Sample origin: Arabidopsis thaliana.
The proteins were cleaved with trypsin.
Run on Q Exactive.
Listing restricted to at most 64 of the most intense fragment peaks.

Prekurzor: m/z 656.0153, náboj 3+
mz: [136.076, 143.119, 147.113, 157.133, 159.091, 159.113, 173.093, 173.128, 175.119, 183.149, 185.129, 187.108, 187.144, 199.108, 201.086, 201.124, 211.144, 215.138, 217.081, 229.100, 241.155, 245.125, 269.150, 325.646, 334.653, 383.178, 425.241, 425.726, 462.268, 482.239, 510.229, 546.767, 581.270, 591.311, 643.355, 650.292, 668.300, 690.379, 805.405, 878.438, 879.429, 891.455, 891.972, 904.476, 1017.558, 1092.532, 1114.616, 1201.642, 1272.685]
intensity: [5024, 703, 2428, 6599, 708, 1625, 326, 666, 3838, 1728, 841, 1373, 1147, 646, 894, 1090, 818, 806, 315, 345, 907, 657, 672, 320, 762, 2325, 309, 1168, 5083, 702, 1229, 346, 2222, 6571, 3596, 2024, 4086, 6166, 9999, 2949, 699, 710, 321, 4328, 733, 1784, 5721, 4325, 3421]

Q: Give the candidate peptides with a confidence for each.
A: AIPTSSHASPLVDVESLSR (very strong)

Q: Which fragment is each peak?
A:
a2: 157.133
internal SL-CO: 173.128
y1: 175.119
internal IP-CO: 183.149
b2: 185.129
internal PT: 199.108
internal SL: 201.124
internal IP: 211.144
internal ES: 217.081
y2-NH3: 245.125
internal PLVD: 425.241
y4: 462.268
internal PTSSH: 510.229
internal PTSSHA: 581.270
y5: 591.311
y6: 690.379
y7: 805.405
y17^2: 891.455
y8: 904.476
y9: 1017.558
y10: 1114.616
y11: 1201.642
y12: 1272.685

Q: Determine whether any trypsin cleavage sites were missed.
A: Zero missed sites.

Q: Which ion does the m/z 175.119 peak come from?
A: At m/z 175.119: y1, corresponding to the last residue (R), charge 1+.